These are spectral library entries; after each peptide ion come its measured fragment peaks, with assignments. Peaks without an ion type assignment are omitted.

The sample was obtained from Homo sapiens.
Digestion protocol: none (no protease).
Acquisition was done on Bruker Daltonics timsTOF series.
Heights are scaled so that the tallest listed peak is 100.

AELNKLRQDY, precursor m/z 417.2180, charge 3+
[
339.170  15 y5-NH3²⁺
468.746  34 y7²⁺
516.765  24 y8-NH3²⁺
564.232  19 y4-NH3
580.805  30 y9-H2O²⁺
581.276  47 y4
589.806  69 y9²⁺
694.346  66 y5
822.443  69 y6
823.459  20 y6 iso1
936.475  62 y7
1049.561  100 y8
1068.558  35 b9
]
Estimated confidence: firm